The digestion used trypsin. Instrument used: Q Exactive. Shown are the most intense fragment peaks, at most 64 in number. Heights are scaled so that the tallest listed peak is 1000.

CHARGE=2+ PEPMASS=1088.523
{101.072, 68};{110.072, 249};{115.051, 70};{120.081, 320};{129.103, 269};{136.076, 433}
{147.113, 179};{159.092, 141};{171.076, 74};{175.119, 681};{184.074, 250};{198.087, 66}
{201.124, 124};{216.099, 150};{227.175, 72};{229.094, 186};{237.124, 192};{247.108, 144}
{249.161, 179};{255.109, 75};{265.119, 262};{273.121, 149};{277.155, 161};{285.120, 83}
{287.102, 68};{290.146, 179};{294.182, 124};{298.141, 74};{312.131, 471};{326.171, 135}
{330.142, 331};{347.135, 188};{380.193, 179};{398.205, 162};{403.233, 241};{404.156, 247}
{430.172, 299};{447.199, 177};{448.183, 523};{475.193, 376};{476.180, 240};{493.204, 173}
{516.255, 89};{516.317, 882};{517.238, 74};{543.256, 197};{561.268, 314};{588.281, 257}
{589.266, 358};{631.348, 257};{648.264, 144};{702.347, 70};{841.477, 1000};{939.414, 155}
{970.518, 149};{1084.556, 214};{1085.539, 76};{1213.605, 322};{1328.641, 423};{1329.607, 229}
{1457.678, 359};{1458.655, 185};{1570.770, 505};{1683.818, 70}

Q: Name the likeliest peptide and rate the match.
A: GGNTYILEDENEPLDLLDR
Assignment confidence: 0.99

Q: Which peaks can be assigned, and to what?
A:
| m/z | ion |
|---|---|
| 841.477 | y7 |
| 516.317 | y4 |
| 175.119 | y1 |
| 1570.770 | y13 |
| 312.131 | b4-H2O |
| 136.076 | Y immonium |
| 1328.641 | y11 |
| 475.193 | b5-H2O |
| 1457.678 | y12 |
| 589.266 | b6-NH3 |
| 330.142 | b4 |
| 1213.605 | y10 |
| 265.119 | internal-TY |
| 631.348 | y5 |
| 588.281 | b6-H2O |
| 403.233 | y3 |
| 476.180 | b5-NH3 |
| 1084.556 | y9 |
| 237.124 | internal-TY-CO |
| 229.094 | b3 |
| 290.146 | y2 |
| 249.161 | internal-YI-CO |
| 493.204 | b5 |
| 277.155 | internal-YI |
| 216.099 | internal-NT |
| 970.518 | y8 |
| 273.121 | y2-NH3 |
| 247.108 | internal-TY-H2O |
| 326.171 | internal-PLD |
| 227.175 | internal-IL |
| 702.347 | b7-NH3 |
| 1683.818 | y14 |
| 115.051 | b2 |
| 198.087 | internal-NT-H2O |